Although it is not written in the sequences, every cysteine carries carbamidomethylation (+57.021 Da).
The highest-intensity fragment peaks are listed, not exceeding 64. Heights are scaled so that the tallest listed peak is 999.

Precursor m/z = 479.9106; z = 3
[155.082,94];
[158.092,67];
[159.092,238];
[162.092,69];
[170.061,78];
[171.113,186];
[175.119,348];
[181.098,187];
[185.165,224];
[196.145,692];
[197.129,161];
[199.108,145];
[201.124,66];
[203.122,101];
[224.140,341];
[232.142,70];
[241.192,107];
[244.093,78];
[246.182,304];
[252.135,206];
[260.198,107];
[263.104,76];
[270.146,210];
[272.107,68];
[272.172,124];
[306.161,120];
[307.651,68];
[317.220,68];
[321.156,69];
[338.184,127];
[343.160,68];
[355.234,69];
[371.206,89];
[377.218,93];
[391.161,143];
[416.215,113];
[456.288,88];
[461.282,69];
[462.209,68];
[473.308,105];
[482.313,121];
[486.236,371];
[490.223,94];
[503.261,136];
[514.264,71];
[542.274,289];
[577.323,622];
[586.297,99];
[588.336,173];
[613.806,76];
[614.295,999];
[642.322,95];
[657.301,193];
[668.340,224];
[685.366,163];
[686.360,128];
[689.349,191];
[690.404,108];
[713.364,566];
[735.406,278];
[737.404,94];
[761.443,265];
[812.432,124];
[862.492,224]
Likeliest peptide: GPIREDLN(+0.98)GFYR, probability 85%
PTMs: deamidation on N8; Elemental formula: C64H96N18O20; Calculated monoisotopic mass: 1436.7048 Da; Precursor mass error: +3.6 ppm; Intensity explained: 13%; Bonds covered: 6 of 11; Organism: Bombyx mori; Neutral mass: 1436.710 Da
Labelled peaks:
155.082 → b2+
158.092 → y1-NH3+
175.119 → y1+
321.156 → y2-NH3+
338.184 → y2+
542.274 → y4+
642.322 → y10++
657.301 → y5+
668.340 → b6+

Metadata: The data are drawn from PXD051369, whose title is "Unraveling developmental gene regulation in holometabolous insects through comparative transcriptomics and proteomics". Sample organism: Bombyx mori. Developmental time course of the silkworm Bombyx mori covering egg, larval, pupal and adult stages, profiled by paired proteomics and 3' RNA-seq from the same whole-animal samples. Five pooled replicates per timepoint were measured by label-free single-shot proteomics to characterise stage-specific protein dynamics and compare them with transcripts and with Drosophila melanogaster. Proteins were proteolysed with trypsin. Spectra were recorded on Orbitrap Exploris 480 using HCD fragmentation.